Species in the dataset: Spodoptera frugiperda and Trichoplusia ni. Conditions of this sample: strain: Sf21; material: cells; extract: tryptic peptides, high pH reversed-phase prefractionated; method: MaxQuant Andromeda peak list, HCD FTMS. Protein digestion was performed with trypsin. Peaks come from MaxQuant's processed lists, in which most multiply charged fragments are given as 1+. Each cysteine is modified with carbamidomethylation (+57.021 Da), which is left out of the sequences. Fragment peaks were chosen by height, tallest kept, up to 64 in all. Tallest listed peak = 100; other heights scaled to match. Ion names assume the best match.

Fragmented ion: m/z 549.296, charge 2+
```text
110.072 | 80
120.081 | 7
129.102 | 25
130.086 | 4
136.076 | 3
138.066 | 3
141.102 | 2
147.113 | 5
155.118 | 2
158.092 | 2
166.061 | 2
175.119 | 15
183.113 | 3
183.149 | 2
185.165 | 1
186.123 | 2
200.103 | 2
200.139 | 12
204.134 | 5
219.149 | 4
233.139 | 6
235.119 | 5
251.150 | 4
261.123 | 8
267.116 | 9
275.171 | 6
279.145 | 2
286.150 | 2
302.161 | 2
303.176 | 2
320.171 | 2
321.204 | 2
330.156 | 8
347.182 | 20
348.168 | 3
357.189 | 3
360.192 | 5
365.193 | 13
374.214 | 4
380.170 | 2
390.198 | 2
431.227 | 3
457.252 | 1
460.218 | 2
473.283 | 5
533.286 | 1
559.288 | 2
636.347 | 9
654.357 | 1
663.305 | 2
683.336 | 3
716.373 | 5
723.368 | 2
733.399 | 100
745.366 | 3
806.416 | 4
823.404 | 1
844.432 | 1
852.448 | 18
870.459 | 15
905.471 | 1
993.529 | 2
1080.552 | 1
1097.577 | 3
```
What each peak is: y6 733.399; imm(H) 110.072; b3-H2O 347.182; y7 870.459; y1 175.119; b3 365.193; a2 200.139; y5 636.347; int(PY) 261.123; y4 473.283; int(PYV) 360.192; y6-NH3 716.373; int(HP) 235.119; int(LH) 251.150; y3 374.214; b3-NH3 348.168; int(PYVA) 431.227; imm(Y) 136.076; y3-NH3 357.189; precursor 1097.577; y1-NH3 158.092; y2-NH3 286.150; int(PYVAQ) 559.288; y2 303.176; int(AQ) 200.103; b8-H2O 905.471
Proposed peptide: NLHPYVAQR
Match probability: 0.99
PTMs: none
Matched intensity: 69%
Backbone bonds with an ion: 7 of 8
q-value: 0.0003
Observed mass: 1096.577 Da